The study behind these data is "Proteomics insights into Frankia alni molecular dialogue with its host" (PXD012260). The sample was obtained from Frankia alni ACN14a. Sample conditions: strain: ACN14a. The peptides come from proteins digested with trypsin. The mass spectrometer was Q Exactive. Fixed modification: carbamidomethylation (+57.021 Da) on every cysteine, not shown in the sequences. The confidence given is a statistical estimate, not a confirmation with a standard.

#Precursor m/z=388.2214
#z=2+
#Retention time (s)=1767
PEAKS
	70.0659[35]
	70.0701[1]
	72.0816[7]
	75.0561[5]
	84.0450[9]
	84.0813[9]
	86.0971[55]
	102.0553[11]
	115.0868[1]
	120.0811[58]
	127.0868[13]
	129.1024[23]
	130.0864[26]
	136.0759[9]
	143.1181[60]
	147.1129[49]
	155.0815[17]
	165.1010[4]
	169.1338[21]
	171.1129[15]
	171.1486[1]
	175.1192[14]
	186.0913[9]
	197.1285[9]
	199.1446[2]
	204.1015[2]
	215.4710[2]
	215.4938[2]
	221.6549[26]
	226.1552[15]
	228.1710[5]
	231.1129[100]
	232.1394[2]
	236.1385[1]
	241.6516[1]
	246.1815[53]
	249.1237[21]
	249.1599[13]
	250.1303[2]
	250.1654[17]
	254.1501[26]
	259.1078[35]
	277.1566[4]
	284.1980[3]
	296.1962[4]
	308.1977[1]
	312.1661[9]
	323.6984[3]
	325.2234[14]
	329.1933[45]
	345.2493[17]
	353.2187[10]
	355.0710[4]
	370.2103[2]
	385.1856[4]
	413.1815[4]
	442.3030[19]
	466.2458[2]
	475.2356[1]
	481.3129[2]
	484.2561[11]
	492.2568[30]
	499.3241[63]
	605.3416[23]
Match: EFGPVVK
Match confidence: very strong
Modified residues: none; Chemical formula: C37H58N8O10; Intensity explained: 56%; Source protein: Chaperone protein HtpG (htpG, Q0RIP0); Neutral mass: 774.428 Da; Residues the ladder does not order: none
Marked peaks: 147.1129 is y1+; 246.1815 is y2+; 345.2493 is y3+; 442.3030 is y4+; 221.6549 is y4++; 499.3241 is y5+; 250.1654 is y5++; 323.6984 is y6++; 129.1024 is y1-H2O+; 130.0864 is y1-NH3+; 228.1710 is y2-H2O+; 241.6516 is y5-NH3++; 259.1078 is b2-H2O+; 413.1815 is b4-H2O+; 102.0553 is a1+; 249.1237 is a2+; 127.0868 is int. GP-CO; 155.0815 is int. GP; 169.1338 is int. PV-CO; 171.1486 is int. VV-CO; 197.1285 is int. PV; 199.1446 is int. VV; 254.1501 is int. GPV; 296.1962 is int. PVV; 353.2187 is int. GPVV; 70.0659 is immonium P; 72.0816 is immonium V; 84.0450 is immonium E-H2O; 84.0813 is immonium K-NH3; 120.0811 is immonium F